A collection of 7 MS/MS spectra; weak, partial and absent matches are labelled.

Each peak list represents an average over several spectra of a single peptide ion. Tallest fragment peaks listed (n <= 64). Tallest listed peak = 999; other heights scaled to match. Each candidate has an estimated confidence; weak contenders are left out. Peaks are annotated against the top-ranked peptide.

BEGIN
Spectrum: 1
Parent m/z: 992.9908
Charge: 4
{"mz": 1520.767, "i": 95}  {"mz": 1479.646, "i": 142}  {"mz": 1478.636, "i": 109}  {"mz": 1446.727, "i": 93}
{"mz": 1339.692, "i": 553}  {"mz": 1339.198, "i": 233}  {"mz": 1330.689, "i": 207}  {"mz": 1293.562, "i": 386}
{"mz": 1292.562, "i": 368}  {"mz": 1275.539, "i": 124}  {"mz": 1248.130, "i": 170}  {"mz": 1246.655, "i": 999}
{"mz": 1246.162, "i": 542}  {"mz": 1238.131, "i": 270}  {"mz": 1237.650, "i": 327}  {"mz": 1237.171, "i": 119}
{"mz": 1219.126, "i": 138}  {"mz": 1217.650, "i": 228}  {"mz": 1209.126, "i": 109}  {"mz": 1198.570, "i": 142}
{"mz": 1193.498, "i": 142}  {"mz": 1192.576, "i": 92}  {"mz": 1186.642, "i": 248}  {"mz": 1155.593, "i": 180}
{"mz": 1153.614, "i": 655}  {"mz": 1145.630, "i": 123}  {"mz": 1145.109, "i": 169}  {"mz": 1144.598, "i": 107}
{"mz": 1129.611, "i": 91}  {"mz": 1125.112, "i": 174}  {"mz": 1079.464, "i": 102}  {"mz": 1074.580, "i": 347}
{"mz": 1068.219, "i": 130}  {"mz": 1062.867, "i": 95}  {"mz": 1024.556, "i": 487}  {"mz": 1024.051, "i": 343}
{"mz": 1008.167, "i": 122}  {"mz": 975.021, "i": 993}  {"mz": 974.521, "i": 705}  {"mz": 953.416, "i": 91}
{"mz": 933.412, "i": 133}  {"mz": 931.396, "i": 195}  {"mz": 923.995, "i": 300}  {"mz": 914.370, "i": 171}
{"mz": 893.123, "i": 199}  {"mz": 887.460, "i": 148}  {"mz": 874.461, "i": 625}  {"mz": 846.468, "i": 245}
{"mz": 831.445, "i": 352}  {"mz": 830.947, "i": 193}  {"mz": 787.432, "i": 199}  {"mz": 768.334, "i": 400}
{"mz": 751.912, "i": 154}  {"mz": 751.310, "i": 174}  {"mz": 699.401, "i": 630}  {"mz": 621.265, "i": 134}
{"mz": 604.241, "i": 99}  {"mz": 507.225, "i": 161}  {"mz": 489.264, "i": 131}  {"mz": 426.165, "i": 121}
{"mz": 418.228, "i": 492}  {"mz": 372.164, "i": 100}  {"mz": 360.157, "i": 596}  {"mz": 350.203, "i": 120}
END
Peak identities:
  418.228 y4
  489.264 y5 +A
  699.401 y7 +PL
  350.203 y7²⁺
  846.468 y8 +F
  1129.611 y11 +PSV
  1186.642 y12 +G
  751.912 y15²⁺ +STK
  787.432 y16²⁺ +A
  830.947 y17²⁺ +S
  874.461 y18²⁺ +S
  923.995 y19²⁺ +V
  974.521 y20²⁺ +T
  1024.051 y21²⁺ +V
  1074.580 y22²⁺ +T
  1125.112 y23²⁺ +T
  1153.614 y24²⁺ +G
  1217.650 y25²⁺ +Q
  1246.162 y26²⁺ +G
  1339.198 y27²⁺ +W
  893.123 y27³⁺
  360.157 b3 +DMI
  507.225 b4 +F
  621.265 b5 +N
  768.334 b6 +F
  931.396 b7 +Y
  1193.498 b9 +FD
  1292.562 b10 +V
  1478.636 b11 +W
  1144.598 y24-H2O²⁺
  1145.109 y24-NH3²⁺
  1209.126 y25-NH3²⁺
  1237.650 y26-NH3²⁺
  1330.689 y27-NH3²⁺
  604.241 b5-NH3
  751.310 b6-NH3
  914.370 b7-NH3
  1275.539 b10-NH3
  372.164 internal WGQ
  426.165 internal YFD
  831.445 y17²⁺ iso1
  975.021 y20²⁺ iso1
  1024.556 y21²⁺ iso1
  1145.630 y24-NH3²⁺ iso1
  1246.655 y26²⁺ iso1
  1293.562 b10 iso1
  1339.692 y27²⁺ iso1
  1479.646 b11 iso1
Proposed peptides:
#1 DMIFNFYFDVWGQGTTVTVSSASTKGPSVFPLAPSSK - 99%
Share of listed intensity explained: 87%
Order not shown by the fragments: D1-I3, F8-D9, S23-K25, P27-V29, P31-L32, P34-K37

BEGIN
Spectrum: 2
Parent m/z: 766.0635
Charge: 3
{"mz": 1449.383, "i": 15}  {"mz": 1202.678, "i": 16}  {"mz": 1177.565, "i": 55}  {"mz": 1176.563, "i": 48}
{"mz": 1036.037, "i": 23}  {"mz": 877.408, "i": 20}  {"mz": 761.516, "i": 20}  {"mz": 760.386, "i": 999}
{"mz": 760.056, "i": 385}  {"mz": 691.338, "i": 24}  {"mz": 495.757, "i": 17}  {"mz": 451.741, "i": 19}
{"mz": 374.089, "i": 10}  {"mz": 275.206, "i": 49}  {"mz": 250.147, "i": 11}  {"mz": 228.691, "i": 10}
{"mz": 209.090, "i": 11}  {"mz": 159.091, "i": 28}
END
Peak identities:
  275.206 y2 +KK
  691.338 y5 +WDD
  877.408 y6 +W
  495.757 y7²⁺ +I
  1176.563 y9 +AD
  1036.037 y17²⁺
  209.090 b2-NH3
  760.056 parent-H2O³⁺
  760.386 parent-NH3³⁺
  159.091 Imm-W
  1177.565 y9 iso1
Proposed peptides:
#1 QPPGKALEWLADIWWDDKK - 90%
Share of listed intensity explained: 94%
Order not shown by the fragments: Q1-P2, P3-L10, A11-D12, W15-D17

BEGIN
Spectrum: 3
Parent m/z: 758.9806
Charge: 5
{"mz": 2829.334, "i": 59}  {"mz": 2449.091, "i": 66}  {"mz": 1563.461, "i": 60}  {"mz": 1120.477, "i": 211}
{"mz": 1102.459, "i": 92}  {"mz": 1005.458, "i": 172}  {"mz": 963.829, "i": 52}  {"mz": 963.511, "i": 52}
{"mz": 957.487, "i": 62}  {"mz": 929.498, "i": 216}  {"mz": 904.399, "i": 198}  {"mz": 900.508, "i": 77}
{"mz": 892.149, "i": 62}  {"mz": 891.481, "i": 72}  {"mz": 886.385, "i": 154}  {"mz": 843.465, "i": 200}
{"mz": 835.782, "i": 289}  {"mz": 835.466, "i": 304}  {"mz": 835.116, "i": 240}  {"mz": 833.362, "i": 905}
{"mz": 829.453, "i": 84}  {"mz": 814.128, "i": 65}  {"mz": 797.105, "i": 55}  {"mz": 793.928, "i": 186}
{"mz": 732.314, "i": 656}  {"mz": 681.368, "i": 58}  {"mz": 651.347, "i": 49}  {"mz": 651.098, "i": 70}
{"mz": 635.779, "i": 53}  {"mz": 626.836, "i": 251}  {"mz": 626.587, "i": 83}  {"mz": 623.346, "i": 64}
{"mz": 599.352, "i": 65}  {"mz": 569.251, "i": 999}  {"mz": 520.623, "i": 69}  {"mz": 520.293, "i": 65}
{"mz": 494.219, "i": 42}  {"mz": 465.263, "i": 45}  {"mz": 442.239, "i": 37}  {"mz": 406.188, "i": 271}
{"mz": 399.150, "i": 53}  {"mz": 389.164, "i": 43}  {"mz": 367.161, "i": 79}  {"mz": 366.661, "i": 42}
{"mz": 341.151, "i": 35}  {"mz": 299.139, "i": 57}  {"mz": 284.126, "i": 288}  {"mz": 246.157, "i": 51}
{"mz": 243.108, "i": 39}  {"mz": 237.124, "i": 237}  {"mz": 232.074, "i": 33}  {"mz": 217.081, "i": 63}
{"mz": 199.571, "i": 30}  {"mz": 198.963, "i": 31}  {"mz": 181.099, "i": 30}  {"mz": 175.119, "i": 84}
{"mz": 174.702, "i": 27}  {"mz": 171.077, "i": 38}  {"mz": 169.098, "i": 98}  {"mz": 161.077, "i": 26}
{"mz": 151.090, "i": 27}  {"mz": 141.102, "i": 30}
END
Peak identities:
  175.119 y1 +R
  246.157 y2 +A
  406.188 y3 +C[Carbamidomethyl]
  569.251 y4 +Y
  732.314 y5 +Y
  366.661 y5²⁺
  833.362 y6 +T
  904.399 y7 +A
  1120.477 y9 +DT
  599.352 b5
  623.346 b11²⁺
  793.928 b14²⁺ +NQV
  843.465 b15²⁺ +V
  835.116 b22³⁺
  389.164 y3-NH3
  886.385 y7-H2O
  494.219 y8-H2O²⁺
  1102.459 y9-H2O
  635.779 y11-H2O²⁺
  141.102 internal PA-CO
  169.098 internal PA
  217.081 internal DT
  232.074 internal C[Carbamidomethyl]A
  243.108 internal NQ
  284.126 internal DPA
  399.150 internal DPAD
Proposed peptides:
#1 DRLTISKDTSKNQVVLKVTNM[Oxidation]DPADTATYYC[Carbamidomethyl]AR - 80%
#2 DRLTISKDTSKNQVVLKVTNMDP[Oxidation]ADTATYYC[Carbamidomethyl]AR - 5%
The doubt is over which residue is modified.

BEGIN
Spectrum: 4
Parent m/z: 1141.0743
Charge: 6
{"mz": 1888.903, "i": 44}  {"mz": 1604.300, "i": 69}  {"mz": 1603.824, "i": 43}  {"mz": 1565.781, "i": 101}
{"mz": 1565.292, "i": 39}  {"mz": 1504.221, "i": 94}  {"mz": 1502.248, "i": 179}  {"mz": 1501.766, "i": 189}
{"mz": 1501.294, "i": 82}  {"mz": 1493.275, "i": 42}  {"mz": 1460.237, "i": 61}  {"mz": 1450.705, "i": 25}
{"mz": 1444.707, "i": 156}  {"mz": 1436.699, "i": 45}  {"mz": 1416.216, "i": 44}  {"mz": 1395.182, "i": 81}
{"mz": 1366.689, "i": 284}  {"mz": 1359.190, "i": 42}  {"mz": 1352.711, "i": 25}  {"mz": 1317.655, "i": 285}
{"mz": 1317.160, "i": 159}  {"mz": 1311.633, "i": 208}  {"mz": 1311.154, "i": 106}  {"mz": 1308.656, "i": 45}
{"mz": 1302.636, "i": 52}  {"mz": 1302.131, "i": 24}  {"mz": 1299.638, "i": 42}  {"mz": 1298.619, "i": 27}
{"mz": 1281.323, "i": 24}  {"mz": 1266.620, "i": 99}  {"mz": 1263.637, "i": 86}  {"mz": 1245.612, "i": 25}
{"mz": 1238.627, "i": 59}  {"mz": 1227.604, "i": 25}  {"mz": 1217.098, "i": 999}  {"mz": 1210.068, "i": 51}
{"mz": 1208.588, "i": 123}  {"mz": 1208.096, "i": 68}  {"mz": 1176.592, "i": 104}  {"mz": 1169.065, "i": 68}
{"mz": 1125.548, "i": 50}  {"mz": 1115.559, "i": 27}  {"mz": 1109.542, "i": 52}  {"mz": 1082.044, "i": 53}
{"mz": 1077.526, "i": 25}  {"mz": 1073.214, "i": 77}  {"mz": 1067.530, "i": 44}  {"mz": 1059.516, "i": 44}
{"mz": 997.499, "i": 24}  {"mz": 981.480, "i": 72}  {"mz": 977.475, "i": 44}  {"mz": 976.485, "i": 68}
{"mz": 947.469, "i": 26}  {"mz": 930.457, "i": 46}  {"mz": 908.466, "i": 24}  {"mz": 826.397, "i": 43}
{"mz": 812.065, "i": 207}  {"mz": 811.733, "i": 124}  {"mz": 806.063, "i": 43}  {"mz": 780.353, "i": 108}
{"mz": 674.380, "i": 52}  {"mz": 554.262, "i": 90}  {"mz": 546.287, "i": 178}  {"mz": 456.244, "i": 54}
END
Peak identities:
  546.287 y5
  674.380 y6 +K
  1298.619 y11
  981.480 y17²⁺
  1217.098 y22²⁺
  811.733 y22³⁺
  1266.620 y23²⁺ +V
  1317.160 y24²⁺ +T
  1366.689 y25²⁺ +V
  1416.216 y26²⁺ +V
  554.262 b4
  780.353 b6 +PE
  976.485 b8 +PV
  1077.526 b9 +T
  1176.592 b10 +V
  1263.637 b11 +S
  1311.154 b24²⁺
  1395.182 b26²⁺ +PA
  930.457 b26³⁺
  1444.707 b27²⁺ +V
  1565.292 b29²⁺ +LQ
  1308.656 b37³⁺
  908.466 y8-NH3
  1208.096 y22-H2O²⁺
  1208.588 y22-NH3²⁺
  1450.705 y27-H2O²⁺
  1059.516 b9-H2O
  1245.612 b11-H2O
  1109.542 b21-H2O²⁺
  1302.131 b24-H2O²⁺
  1302.636 b24-NH3²⁺
  812.065 y22³⁺ iso1
  977.475 b8 iso1
  1299.638 y11 iso1
  1317.655 y24²⁺ iso1
  1565.781 b29²⁺ iso1
Proposed peptides:
#1 KDYFPEPVTVSWNSGALTSGVHTFPAVLQSSGLYSLSSVVTVPSSSLGTQTYIC[Carbamidomethyl]NVNHKPSNTK - 90%
Share of listed intensity explained: 70%
Order not shown by the fragments: K1-F4, P5-E6, P7-V8, W12-F24, P25-A26, L28-Q29, S30-S37, P43-L47, G48-I53, C54-H58, P60-K64

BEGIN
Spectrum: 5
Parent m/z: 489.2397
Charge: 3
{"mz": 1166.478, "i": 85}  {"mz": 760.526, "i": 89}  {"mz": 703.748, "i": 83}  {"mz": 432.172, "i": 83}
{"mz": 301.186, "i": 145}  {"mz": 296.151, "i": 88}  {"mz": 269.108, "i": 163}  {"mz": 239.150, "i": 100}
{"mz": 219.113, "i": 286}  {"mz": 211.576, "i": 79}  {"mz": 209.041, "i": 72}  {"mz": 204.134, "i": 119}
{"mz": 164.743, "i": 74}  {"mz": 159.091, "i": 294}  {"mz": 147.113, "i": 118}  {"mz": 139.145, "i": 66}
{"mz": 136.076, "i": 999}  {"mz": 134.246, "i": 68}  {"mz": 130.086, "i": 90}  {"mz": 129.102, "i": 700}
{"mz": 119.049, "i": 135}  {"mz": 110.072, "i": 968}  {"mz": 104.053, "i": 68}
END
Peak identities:
  147.113 y1 +K
  204.134 y2 +G
  301.186 y3 +P
  432.172 b3 +YMH
  129.102 y1-H2O
  130.086 y1-NH3
  269.108 internal MH
  104.053 Imm-M
  110.072 Imm-H
  136.076 Imm-Y
  159.091 Imm-W
Proposed peptides:
#1 YMHWYQQKPGK - 90%
Share of listed intensity explained: 75%
Order not shown by the fragments: Y1-H3, W4-K8

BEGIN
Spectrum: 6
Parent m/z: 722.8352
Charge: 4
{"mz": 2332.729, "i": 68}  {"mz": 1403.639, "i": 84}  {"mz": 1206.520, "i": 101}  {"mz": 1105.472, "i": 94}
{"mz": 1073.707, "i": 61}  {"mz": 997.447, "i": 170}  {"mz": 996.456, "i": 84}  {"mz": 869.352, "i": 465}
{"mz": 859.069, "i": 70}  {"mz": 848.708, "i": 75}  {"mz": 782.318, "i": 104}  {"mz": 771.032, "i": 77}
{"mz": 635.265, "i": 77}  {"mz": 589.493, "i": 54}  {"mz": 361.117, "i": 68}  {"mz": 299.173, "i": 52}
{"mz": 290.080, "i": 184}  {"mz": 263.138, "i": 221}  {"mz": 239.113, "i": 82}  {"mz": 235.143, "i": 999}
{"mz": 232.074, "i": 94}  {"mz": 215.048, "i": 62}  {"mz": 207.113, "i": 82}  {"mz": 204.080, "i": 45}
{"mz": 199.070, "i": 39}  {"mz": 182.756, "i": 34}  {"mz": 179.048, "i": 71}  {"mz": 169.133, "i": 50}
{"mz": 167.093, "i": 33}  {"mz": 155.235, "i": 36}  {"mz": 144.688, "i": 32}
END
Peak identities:
  179.048 y1 +C[Carbamidomethyl]
  635.265 y5
  782.318 y6 +F
  869.352 y7 +S
  263.138 b2 +VY
  290.080 y2-H2O
  235.143 a2
  204.080 internal AC[Carbamidomethyl]-CO
  232.074 internal AC[Carbamidomethyl]
  239.113 internal TH
  299.173 internal QGL
  361.117 internal AC[Carbamidomethyl]E
Proposed peptides:
#1 VYAC[Carbamidomethyl]EVTHQGLSSPVTK[Hex]SFNRGEC[Carbamidomethyl] - 60%

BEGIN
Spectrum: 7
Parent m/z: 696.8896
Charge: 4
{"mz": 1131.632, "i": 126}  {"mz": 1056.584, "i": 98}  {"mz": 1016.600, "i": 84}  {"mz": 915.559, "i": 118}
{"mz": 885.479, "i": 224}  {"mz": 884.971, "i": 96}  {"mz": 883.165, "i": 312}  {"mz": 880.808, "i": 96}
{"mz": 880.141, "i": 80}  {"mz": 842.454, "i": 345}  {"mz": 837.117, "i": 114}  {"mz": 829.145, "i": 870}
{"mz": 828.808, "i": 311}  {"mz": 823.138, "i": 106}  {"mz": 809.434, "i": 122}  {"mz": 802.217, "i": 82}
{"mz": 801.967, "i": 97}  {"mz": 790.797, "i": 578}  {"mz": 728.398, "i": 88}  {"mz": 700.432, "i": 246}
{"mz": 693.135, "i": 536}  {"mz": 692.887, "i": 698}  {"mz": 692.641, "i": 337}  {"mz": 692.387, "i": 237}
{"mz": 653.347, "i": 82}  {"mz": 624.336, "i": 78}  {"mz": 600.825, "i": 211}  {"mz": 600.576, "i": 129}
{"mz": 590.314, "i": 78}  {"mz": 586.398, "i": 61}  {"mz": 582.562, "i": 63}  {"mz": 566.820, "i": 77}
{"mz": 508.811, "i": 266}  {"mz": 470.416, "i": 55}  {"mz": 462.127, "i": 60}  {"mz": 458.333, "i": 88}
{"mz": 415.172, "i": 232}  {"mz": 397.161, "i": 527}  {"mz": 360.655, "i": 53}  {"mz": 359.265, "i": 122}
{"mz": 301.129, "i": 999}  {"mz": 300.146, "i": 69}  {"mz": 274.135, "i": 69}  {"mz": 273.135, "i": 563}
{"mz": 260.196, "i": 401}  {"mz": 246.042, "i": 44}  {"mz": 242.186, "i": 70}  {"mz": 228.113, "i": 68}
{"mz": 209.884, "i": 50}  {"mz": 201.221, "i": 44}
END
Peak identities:
  260.196 y2 +LK
  359.265 y3 +V
  458.333 y4 +V
  586.398 y5 +Q
  700.432 y6 +N
  915.559 y8 +SK
  1016.600 y9 +T
  508.811 y9²⁺
  1131.632 y10 +D
  790.797 y21³⁺
  828.808 y22³⁺ +N
  883.165 y23³⁺ +Y
  301.129 b2 +HY
  415.172 b3 +N
  884.971 b15²⁺
  590.314 b15³⁺
  809.434 b21³⁺
  842.454 b22³⁺ +V
  880.141 b23³⁺ +L
  242.186 y2-H2O
  397.161 b3-H2O
  273.135 a2
  692.387 parent-H2O⁴⁺
  692.641 parent-NH3⁴⁺
  274.135 a2 iso1
  692.887 parent-NH3⁴⁺ iso1
  693.135 parent-NH3⁴⁺ iso2
  829.145 y22³⁺ iso1
Proposed peptides:
#1 HYNPSLKDRLTISKDTSKNQVVLK - 99%
Share of listed intensity explained: 81%
Order not shown by the fragments: P4-K14, S17-K18

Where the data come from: The peptide ions were fragmented by HCD.